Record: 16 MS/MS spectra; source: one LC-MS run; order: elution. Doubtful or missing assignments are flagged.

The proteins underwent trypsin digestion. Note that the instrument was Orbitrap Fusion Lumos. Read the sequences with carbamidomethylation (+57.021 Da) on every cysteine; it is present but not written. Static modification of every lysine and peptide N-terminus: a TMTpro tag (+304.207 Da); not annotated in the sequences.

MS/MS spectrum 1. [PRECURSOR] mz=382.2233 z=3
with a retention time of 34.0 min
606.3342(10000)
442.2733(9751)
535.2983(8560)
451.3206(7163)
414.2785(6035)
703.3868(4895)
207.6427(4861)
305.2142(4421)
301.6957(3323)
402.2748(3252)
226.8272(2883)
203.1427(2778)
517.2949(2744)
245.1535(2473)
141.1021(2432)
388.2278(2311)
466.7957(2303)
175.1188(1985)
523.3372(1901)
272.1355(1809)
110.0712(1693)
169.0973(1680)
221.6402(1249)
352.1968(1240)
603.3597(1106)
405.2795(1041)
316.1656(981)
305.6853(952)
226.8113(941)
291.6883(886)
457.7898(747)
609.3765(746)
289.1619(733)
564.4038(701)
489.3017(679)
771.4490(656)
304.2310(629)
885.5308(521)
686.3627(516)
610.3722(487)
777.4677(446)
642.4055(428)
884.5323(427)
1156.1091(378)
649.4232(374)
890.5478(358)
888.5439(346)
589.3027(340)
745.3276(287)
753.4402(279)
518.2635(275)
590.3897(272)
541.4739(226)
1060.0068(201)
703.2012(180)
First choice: HPAFVNR
Estimated confidence: secure, 99%
Formula: C46[13C]7H82N14[15N]2O12
Order not fixed by the main ion series: none
Ions assigned:
* 110.0712 = immonium H
* 141.1021 = internal PA-CO
* 169.0973 = internal PA
* 175.1188 = y1
* 221.6402 = b1++
* 272.1355 = y2-NH3
* 289.1619 = y2
* 305.2142 = intact tag
* 305.6853 = b3++
* 316.1656 = internal PAF
* 352.1968 = y6++
* 388.2278 = y3
* 414.2785 = a1
* 442.2733 = b1
* 535.2983 = y4
* 589.3027 = y5-NH3
* 606.3342 = y5
* 686.3627 = y6-NH3
* 703.3868 = y6

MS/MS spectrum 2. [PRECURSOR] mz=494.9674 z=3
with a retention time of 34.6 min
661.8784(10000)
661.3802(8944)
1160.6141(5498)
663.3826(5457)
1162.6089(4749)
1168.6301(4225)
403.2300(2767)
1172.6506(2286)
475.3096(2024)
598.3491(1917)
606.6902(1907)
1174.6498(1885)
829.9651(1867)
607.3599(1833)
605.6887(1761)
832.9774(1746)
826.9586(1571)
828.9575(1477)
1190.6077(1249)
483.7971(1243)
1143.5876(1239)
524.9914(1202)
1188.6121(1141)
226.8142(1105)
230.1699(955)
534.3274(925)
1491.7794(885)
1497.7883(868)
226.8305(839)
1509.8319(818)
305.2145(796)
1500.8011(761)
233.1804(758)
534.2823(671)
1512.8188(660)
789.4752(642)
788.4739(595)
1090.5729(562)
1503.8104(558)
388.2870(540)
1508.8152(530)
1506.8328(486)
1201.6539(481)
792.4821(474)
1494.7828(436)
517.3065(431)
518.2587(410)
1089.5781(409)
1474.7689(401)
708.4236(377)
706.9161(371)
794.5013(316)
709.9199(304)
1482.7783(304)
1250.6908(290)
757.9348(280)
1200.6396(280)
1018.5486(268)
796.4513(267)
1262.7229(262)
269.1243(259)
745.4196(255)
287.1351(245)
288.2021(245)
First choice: NDKTQLR
Estimated confidence: probable, 90%
Formula: C51[13C]14H113N15[15N]4O19
Order not fixed by the main ion series: N1-D2, L6-R7
Ions assigned:
* 288.2021 = y2
* 305.2145 = intact tag
* 475.3096 = y5++
* 483.7971 = b3++
* 517.3065 = y4
* 534.2823 = b2
* 534.3274 = b4++
* 598.3491 = b5++

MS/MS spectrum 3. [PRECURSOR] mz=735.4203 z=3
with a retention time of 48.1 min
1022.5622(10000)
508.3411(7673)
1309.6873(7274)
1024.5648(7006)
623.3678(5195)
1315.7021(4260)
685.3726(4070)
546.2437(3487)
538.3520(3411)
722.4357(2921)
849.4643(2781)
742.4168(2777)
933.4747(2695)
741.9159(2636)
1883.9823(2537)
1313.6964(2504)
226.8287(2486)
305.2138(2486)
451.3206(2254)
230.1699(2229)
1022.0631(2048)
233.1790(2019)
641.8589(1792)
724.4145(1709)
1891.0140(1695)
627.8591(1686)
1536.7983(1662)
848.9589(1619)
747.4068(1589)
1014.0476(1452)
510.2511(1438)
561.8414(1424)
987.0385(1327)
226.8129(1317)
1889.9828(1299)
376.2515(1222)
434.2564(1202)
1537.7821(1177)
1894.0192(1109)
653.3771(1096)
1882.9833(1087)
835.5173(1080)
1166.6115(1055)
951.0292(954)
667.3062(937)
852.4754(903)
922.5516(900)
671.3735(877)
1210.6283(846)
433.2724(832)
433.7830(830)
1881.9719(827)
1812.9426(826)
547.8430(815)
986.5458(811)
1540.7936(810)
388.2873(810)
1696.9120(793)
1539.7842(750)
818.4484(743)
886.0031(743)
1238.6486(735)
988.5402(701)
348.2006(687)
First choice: EKQQCSLVDGK
Estimated confidence: secure, 99%
Formula: C76[13C]21H165N19[15N]6O29S
Order not fixed by the main ion series: none
Ions assigned:
* 305.2138 = intact tag
* 433.7830 = b2++
* 434.2564 = b1
* 451.3206 = y1
* 508.3411 = y2
* 561.8414 = b4++
* 623.3678 = y3
* 641.8589 = b5++
* 685.3726 = b6++
* 722.4357 = y4
* 741.9159 = b7++
* 742.4168 = b7++ isotope
* 835.5173 = y5
* 848.9589 = b9++
* 849.4643 = b9++ isotope
* 886.0031 = y10++
* 922.5516 = y6
* 1696.9120 = b9

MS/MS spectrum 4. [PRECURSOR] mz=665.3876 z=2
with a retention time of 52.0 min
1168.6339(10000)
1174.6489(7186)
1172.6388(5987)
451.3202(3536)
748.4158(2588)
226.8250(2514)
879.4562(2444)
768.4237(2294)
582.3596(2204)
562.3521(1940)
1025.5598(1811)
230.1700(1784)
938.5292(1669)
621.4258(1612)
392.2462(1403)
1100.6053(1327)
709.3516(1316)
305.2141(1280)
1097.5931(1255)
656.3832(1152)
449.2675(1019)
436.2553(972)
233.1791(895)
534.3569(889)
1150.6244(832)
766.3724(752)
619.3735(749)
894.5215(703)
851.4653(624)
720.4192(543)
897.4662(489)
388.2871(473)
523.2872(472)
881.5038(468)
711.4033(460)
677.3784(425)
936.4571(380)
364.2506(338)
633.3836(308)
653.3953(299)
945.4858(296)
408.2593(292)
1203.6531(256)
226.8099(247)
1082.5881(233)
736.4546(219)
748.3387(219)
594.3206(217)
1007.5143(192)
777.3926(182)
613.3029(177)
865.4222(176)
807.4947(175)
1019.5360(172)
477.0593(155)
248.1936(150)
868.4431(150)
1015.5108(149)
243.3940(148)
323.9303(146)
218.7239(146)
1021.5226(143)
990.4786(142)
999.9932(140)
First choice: SGLGEMK
Estimated confidence: secure, 99%
Formula: C45[13C]14H102N10[15N]4O17S
Order not fixed by the main ion series: none
Ions assigned:
* 305.2141 = intact tag
* 364.2506 = a1
* 392.2462 = b1
* 449.2675 = b2
* 451.3202 = y1
* 534.3569 = a3
* 562.3521 = b3
* 582.3596 = y2
* 619.3735 = b4
* 656.3832 = precursor-H2O++
* 711.4033 = y3
* 720.4192 = a5
* 748.4158 = b5
* 768.4237 = y4
* 851.4653 = a6
* 879.4562 = b6
* 881.5038 = y5
* 938.5292 = y6

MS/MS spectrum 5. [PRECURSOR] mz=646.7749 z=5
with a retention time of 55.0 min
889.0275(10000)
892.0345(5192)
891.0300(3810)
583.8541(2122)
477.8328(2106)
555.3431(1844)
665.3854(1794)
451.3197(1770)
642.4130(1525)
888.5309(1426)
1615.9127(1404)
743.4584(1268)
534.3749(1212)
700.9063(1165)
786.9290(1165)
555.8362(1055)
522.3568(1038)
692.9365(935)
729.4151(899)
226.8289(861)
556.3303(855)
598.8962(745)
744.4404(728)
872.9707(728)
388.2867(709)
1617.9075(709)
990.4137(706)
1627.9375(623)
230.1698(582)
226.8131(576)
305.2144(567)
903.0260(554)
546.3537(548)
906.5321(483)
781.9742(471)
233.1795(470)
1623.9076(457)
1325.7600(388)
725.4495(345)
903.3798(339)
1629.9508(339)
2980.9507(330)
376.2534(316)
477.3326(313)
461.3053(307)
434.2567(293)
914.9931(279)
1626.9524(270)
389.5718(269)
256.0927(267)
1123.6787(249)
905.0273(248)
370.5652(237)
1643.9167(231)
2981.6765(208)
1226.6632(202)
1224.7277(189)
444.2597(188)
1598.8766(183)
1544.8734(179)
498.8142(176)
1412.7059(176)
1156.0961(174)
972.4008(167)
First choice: EGSVKGYAGDTATTSEIKAK
Estimated confidence: secure, 99%
Formula: C117[13C]28H241N27[15N]8O45
Order not fixed by the main ion series: G2-K5, T11-A12
Ions assigned:
* 305.2144 = intact tag
* 434.2567 = b1
* 451.3197 = y1
* 477.8328 = y3++
* 522.3568 = y2
* 534.3749 = y4++
* 555.3431 = b5++
* 583.8541 = b6++
* 598.8962 = y5++
* 642.4130 = y6++
* 665.3854 = b7++
* 692.9365 = y7++
* 700.9063 = b8++
* 729.4151 = b9++
* 743.4584 = y8++
* 786.9290 = b10++
* 872.9707 = b12++

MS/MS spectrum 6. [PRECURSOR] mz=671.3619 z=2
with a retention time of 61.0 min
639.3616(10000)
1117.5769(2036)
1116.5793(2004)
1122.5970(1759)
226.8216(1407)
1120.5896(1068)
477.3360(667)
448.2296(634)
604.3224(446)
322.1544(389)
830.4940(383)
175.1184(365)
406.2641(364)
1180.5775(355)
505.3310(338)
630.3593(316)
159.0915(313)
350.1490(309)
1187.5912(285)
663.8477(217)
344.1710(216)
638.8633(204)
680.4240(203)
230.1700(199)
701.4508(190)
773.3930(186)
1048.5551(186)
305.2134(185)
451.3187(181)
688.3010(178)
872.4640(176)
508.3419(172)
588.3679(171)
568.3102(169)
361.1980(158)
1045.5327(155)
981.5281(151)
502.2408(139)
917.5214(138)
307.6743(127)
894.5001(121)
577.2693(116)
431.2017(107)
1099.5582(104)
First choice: TVM[Oxidation]LESWR
Estimated confidence: probable, 90%
Formula: C53[13C]7H97N13[15N]2O17S
Order not fixed by the main ion series: M3-L4
Ions assigned:
* 159.0915 = immonium W
* 175.1184 = y1
* 305.2134 = intact tag
* 344.1710 = y2-NH3
* 361.1980 = y2
* 406.2641 = b1
* 431.2017 = y3-NH3
* 448.2296 = y3
* 477.3360 = a2
* 505.3310 = b2
* 577.2693 = y4
* 588.3679 = b3-CH4SO
* 639.3616 = precursor-CH4SO++
* 701.4508 = b4-CH4SO
* 773.3930 = y6-CH4SO
* 830.4940 = b5-CH4SO
* 872.4640 = y7-CH4SO
* 894.5001 = b5
* 917.5214 = b6-CH4SO
* 981.5281 = b6

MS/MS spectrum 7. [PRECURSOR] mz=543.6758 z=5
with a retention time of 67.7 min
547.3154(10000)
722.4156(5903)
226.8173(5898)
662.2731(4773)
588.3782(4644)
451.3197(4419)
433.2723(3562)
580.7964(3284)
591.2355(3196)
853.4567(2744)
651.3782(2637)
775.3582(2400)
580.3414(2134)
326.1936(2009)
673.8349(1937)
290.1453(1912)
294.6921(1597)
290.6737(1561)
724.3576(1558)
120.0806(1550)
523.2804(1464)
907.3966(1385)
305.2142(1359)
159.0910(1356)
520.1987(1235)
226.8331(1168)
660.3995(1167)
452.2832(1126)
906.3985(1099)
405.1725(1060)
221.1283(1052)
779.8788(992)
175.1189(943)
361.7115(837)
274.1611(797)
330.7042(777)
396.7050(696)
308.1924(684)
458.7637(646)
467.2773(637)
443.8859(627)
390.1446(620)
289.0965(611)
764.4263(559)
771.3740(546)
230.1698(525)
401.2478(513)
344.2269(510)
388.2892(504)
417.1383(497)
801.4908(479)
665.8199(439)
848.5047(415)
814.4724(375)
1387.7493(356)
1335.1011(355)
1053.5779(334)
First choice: QNLATFCQTWDDENVHK
Estimated confidence: secure, 99%
Formula: C106[13C]14H182N28[15N]4O37S
Order not fixed by the main ion series: A4-Q8, D12-E13
Ions assigned:
* 120.0806 = immonium F
* 159.0910 = immonium W
* 289.0965 = internal CQ
* 294.6921 = y2++
* 305.2142 = intact tag
* 344.2269 = y3++
* 390.1446 = internal CQT
* 401.2478 = y4++
* 417.1383 = internal WDD
* 433.2723 = b1
* 451.3197 = y1
* 523.2804 = y6++
* 547.3154 = b2
* 580.7964 = y7++
* 588.3782 = y2
* 660.3995 = b3
* 673.8349 = y8++
* 724.3576 = y9++
* 779.8788 = y10-NH3++
* 801.4908 = y4
* 814.4724 = b5-H2O
Probably mixed in: FQAAMLAADDDR [z=3] - y1 175.1189, y2 290.1453, y3 405.1725, y4 520.1987, b2 580.3414, y5 591.2355, b3 651.3782, y6 662.2731, b4 722.4156, y7 775.3582, b5 853.4567, y8 906.3985

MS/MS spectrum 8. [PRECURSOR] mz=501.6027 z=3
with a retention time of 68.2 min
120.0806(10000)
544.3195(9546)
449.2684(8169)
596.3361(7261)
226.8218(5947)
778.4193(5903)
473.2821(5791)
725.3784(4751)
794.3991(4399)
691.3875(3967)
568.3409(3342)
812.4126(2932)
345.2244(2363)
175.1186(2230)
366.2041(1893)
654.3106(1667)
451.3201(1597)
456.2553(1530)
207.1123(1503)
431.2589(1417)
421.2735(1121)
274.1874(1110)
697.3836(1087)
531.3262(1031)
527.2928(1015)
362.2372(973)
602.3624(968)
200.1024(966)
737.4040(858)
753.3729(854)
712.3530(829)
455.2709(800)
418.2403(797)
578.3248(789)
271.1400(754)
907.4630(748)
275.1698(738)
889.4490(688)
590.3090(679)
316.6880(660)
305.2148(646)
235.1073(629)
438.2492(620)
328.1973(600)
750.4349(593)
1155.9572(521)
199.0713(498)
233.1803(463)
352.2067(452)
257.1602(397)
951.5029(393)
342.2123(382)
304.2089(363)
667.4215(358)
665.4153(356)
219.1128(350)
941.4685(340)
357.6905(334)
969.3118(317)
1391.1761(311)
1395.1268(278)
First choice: GSFESFAQAVR
Estimated confidence: secure, 99%
Formula: C61[13C]7H104N16[15N]2O20
Order not fixed by the main ion series: none
Ions assigned:
* 120.0806 = immonium F
* 175.1186 = y1
* 200.1024 = internal AQ
* 207.1123 = internal SF-CO
* 219.1128 = internal FA
* 235.1073 = internal SF
* 257.1602 = y2-NH3
* 271.1400 = internal AQA
* 274.1874 = y2
* 305.2148 = intact tag
* 328.1973 = y3-NH3
* 345.2244 = y3
* 362.2372 = b1
* 421.2735 = a2
* 431.2589 = b2-H2O
* 449.2684 = b2
* 455.2709 = y4-H2O
* 456.2553 = y4-NH3
* 473.2821 = y4
* 527.2928 = y5-NH3
* 544.3195 = y5
* 568.3409 = a3
* 578.3248 = b3-H2O
* 596.3361 = b3
* 691.3875 = y6
* 697.3836 = a4
* 725.3784 = b4
* 778.4193 = y7
* 794.3991 = b5-H2O
* 812.4126 = b5
* 889.4490 = y8-H2O
* 907.4630 = y8
* 941.4685 = b6-H2O

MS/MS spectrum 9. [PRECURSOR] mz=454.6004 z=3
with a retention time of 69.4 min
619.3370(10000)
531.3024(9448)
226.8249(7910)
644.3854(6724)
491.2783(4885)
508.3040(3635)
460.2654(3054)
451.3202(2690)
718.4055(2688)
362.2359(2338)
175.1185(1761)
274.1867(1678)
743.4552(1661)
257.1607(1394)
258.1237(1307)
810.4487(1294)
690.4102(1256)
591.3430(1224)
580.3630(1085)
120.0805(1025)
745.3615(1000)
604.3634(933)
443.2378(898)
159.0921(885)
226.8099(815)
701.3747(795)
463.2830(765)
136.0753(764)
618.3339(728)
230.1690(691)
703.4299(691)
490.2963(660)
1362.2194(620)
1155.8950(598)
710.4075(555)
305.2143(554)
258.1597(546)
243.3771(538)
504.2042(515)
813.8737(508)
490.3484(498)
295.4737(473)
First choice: GEQVIAWVR
Estimated confidence: secure, 99%
Formula: C56[13C]7H101N15[15N]2O16
Order not fixed by the main ion series: none
Ions assigned:
* 159.0921 = immonium W
* 175.1185 = y1
* 257.1607 = y2-NH3
* 258.1237 = internal AW
* 274.1867 = y2
* 305.2143 = intact tag
* 362.2359 = b1
* 443.2378 = y3-NH3
* 460.2654 = y3
* 463.2830 = a2
* 491.2783 = b2
* 531.3024 = y4
* 591.3430 = a3
* 619.3370 = b3
* 644.3854 = y5
* 690.4102 = a4
* 701.3747 = b4-NH3
* 718.4055 = b4
* 743.4552 = y6

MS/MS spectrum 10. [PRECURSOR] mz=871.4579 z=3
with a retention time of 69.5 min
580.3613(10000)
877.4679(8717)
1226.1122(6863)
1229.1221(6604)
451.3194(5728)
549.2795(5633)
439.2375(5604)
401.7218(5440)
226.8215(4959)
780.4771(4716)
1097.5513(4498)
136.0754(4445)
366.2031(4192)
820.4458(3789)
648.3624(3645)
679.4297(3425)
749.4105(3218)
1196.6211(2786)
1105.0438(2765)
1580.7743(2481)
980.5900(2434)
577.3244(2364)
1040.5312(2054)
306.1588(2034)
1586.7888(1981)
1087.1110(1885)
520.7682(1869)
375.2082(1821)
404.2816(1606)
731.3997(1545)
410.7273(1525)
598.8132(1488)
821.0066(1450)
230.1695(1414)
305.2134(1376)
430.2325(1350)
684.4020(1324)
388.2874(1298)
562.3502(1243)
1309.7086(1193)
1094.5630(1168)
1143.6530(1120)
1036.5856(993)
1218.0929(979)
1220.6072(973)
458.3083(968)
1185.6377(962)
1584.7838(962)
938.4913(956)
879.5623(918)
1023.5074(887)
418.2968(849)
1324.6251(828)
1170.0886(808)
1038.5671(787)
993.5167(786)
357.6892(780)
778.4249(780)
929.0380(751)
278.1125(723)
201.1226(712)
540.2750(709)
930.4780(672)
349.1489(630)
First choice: VYGENACQALFQSRPEAIVR
Estimated confidence: probable, 90%
Formula: C108[13C]7H183N31[15N]2O34S
Order not fixed by the main ion series: G3-E4, N5-A6, C7-R14, P15-E16, A17-I18, V19-R20
Ions assigned:
* 136.0754 = immonium Y
* 305.2134 = intact tag
* 404.2816 = b1
* 458.3083 = y4
* 684.4020 = y6
* 749.4105 = y13-NH3++
* 930.4780 = y16++
* 938.4913 = b6
* 1023.5074 = y18++
* 1038.5671 = y9-NH3
* 1105.0438 = y19++
* 1170.0886 = b18++
* 1185.6377 = y10-NH3

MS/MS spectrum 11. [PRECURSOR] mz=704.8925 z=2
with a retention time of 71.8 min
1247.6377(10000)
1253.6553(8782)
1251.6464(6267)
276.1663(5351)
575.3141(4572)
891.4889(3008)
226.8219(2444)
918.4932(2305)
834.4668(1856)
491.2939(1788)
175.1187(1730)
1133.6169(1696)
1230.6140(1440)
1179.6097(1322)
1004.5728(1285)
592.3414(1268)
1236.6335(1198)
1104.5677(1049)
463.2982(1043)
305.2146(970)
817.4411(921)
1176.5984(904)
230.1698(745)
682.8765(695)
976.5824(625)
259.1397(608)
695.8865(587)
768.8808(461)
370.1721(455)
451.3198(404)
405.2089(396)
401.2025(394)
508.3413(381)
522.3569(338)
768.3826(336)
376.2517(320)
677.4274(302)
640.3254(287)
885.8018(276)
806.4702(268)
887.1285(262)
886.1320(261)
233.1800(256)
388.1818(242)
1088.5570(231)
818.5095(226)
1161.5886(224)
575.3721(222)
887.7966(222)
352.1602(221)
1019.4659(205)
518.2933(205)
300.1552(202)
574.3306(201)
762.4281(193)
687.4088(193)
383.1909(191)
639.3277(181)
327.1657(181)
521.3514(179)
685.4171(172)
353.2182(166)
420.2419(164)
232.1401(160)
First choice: WTLEGIETR
Estimated confidence: uncertain, 50%
Close rivals: WTIEGIETR (uncertain, 50%)
Ions assigned (first sequence):
* 175.1187 = y1
* 259.1397 = y2-NH3
* 276.1663 = y2
* 300.1552 = internal LEG
* 305.2146 = intact tag
* 388.1818 = y3-NH3
* 401.2025 = internal TLEG
* 405.2089 = y3
* 463.2982 = a1
* 491.2939 = b1
* 518.2933 = y4
* 574.3306 = b2-H2O
* 575.3141 = y5
* 592.3414 = b2
* 677.4274 = a3
* 687.4088 = b3-H2O
* 695.8865 = precursor-H2O++
* 806.4702 = a4
* 817.4411 = y7
* 834.4668 = b4
* 891.4889 = b5
* 918.4932 = y8
* 976.5824 = a6
* 1004.5728 = b6
* 1133.6169 = b7

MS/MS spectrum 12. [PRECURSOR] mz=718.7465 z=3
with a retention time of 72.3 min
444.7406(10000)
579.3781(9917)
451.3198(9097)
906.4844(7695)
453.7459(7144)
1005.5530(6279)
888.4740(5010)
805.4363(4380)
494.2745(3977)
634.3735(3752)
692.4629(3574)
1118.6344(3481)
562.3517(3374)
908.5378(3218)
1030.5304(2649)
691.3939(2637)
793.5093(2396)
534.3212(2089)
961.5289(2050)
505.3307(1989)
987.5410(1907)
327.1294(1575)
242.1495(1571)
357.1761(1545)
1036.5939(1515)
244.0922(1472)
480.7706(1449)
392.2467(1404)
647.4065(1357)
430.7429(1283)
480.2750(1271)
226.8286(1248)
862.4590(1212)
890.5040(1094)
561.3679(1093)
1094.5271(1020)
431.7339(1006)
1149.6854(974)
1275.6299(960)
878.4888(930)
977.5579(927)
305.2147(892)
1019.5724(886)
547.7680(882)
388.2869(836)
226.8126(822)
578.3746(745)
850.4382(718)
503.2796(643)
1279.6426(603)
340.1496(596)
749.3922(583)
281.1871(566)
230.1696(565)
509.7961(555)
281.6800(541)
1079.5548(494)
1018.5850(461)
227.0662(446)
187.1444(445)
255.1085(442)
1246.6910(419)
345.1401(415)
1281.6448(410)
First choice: SLEGNTVLQDTLQK
Estimated confidence: secure, 99%
Formula: C81[13C]14H162N20[15N]4O31
Order not fixed by the main ion series: none
Ions assigned:
* 242.1495 = internal LQ
* 244.0922 = internal QD
* 281.6800 = y2-NH3++
* 305.2147 = intact tag
* 327.1294 = internal QDT-H2O
* 345.1401 = internal QDT
* 357.1761 = internal LQD
* 392.2467 = b1
* 451.3198 = y1
* 505.3307 = b2
* 509.7961 = y6-H2O++
* 561.3679 = y2-H2O
* 562.3517 = y2-NH3
* 579.3781 = y2
* 634.3735 = b3
* 691.3939 = b4
* 692.4629 = y3
* 793.5093 = y4
* 805.4363 = b5
* 878.4888 = a6
* 888.4740 = b6-H2O
* 906.4844 = b6
* 908.5378 = y5
* 977.5579 = a7
* 987.5410 = b7-H2O
* 1005.5530 = b7
* 1018.5850 = y6-H2O
* 1019.5724 = y6-NH3
* 1036.5939 = y6
* 1118.6344 = b8
* 1149.6854 = y7
* 1246.6910 = b9
Probably mixed in: TQLQDAVPM[Oxidation]TLGQEFR [z=3] - b2 534.3212, b3 647.4065, y6 749.3922, y7 850.4382, b6 961.5289, y9 1094.5271

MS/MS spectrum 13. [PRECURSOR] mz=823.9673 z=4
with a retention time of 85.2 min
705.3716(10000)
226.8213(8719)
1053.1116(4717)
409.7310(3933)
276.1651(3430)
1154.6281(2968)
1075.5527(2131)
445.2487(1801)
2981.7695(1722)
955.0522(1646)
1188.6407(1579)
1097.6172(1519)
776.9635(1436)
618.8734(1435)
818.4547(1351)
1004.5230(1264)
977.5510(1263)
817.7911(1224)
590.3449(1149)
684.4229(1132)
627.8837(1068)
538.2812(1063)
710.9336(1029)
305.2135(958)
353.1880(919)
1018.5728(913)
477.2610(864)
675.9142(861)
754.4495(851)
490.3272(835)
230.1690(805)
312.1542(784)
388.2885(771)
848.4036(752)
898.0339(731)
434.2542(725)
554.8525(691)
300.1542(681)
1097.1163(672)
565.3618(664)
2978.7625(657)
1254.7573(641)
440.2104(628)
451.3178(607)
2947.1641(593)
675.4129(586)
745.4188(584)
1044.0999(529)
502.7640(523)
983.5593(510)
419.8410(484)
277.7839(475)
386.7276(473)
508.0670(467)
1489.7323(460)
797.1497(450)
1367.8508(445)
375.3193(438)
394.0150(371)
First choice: GDIDIADALPVDQLNALKQENK
Estimated confidence: secure, 99%
Formula: C126[13C]21H245N31[15N]6O46
Order not fixed by the main ion series: G1-D2, A6-D7, P10-V11, D12-L14, N15-A16, K18-E20
Ions assigned:
* 300.1542 = internal DIA
* 305.2135 = intact tag
* 312.1542 = internal PVD
* 440.2104 = internal PVDQ
* 451.3178 = y1
* 477.2610 = b2
* 565.3618 = y2
* 590.3449 = b3
* 618.8734 = y5-H2O++
* 627.8837 = y5++
* 675.4129 = y6-H2O++
* 675.9142 = y6-NH3++
* 684.4229 = y6++
* 705.3716 = b4
* 710.9336 = y7-H2O++
* 776.9635 = y8++
* 818.4547 = b5
* 955.0522 = y11++
* 1004.5230 = b7
* 1044.0999 = y13-H2O++
* 1053.1116 = y13++
* 1075.5527 = b8
* 1188.6407 = b9
* 1254.7573 = y5
* 1367.8508 = y6

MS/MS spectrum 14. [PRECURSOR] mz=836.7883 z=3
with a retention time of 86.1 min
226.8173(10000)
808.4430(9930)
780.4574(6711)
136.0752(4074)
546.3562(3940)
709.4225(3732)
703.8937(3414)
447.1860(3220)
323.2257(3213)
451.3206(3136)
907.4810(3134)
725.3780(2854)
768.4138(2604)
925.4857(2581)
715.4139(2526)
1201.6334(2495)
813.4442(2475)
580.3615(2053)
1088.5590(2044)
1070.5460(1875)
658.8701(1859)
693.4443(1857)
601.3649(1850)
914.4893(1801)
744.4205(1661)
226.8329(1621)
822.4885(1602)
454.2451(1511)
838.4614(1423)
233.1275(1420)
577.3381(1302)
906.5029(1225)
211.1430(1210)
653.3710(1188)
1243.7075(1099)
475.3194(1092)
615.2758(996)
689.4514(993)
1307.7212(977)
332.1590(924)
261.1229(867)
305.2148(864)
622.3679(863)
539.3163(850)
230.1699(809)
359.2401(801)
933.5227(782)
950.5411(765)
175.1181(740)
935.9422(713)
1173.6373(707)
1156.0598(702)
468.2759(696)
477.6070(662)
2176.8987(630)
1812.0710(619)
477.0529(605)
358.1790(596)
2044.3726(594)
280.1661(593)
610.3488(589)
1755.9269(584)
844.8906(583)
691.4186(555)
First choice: YAADLSYLPLM[Oxidation]QELEK
Estimated confidence: secure, 99%
Formula: C102[13C]14H184N20[15N]4O34S
Order not fixed by the main ion series: P9-M11
Ions assigned:
* 136.0752 = immonium Y
* 305.2148 = intact tag
* 358.1790 = internal PLM[Oxidation]
* 451.3206 = y1
* 468.2759 = b1
* 539.3163 = b2
* 580.3615 = y2
* 610.3488 = b3
* 615.2758 = internal PLM[Oxidation]QE
* 693.4443 = y3
* 725.3780 = b4
* 822.4885 = y4
* 838.4614 = b5
* 907.4810 = b6-H2O
* 925.4857 = b6
* 933.5227 = y5-NH3
* 950.5411 = y5
* 1070.5460 = b7-H2O
* 1088.5590 = b7
* 1173.6373 = a8
* 1201.6334 = b8
* 1307.7212 = y8

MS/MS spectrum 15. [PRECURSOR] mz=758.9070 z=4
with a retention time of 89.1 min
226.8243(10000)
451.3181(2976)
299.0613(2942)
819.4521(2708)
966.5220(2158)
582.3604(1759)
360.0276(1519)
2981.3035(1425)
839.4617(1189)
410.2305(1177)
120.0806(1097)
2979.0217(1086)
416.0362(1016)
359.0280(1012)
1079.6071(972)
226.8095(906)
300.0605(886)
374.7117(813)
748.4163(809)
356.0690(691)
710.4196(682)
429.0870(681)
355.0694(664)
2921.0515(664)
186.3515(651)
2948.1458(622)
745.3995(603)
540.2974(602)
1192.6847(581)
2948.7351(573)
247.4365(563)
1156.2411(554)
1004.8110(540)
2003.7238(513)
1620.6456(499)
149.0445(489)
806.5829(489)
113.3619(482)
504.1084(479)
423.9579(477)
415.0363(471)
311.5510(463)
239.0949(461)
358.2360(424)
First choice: TLNDAFIILDESQNTTIEQMK
Estimated confidence: probable, 90%
Formula: C120[13C]14H220N28[15N]4O44S
Order not fixed by the main ion series: T1-D4, L9-I17
Ions assigned:
* 120.0806 = immonium F
* 451.3181 = y1
* 582.3604 = y2
* 710.4196 = y3
* 748.4163 = b4
* 819.4521 = b5
* 839.4617 = y4
* 966.5220 = b6
* 1079.6071 = b7
* 1192.6847 = b8

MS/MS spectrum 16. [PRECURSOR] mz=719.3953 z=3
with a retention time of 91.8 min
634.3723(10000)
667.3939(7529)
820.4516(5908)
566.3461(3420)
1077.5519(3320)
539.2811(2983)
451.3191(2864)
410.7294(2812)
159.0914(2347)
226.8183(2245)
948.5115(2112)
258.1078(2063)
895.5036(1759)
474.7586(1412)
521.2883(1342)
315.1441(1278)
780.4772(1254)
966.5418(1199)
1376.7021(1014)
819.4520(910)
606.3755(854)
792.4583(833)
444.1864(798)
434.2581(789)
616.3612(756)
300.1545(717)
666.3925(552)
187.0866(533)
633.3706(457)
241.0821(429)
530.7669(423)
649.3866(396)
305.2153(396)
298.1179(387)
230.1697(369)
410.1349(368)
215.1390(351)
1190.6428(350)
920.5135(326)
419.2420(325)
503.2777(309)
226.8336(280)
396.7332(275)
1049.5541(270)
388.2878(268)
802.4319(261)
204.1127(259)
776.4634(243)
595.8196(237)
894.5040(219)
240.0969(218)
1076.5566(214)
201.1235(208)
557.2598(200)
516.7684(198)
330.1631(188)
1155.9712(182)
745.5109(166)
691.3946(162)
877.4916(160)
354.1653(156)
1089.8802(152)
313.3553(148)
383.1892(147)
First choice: ESLWQELADITDK
Estimated confidence: secure, 99%
Formula: C84[13C]14H156N18[15N]4O31
Order not fixed by the main ion series: none
Ions assigned:
* 159.0914 = immonium W
* 201.1235 = internal SL
* 215.1390 = internal IT
* 240.0969 = internal QE-H2O
* 258.1078 = internal QE
* 300.1545 = internal LAD
* 305.2153 = intact tag
* 315.1441 = internal WQ
* 330.1631 = internal DIT
* 434.2581 = b1
* 444.1864 = internal WQE
* 451.3191 = y1
* 503.2777 = b2-H2O
* 521.2883 = b2
* 566.3461 = y2
* 606.3755 = a3
* 616.3612 = b3-H2O
* 634.3723 = b3
* 649.3866 = y3-H2O
* 667.3939 = y3
* 780.4772 = y4
* 792.4583 = a4
* 820.4516 = b4
* 877.4916 = y5-H2O
* 895.5036 = y5
* 920.5135 = a5
* 948.5115 = b5
* 966.5418 = y6
* 1049.5541 = a6
* 1077.5519 = b6
* 1190.6428 = b7
* 1376.7021 = b9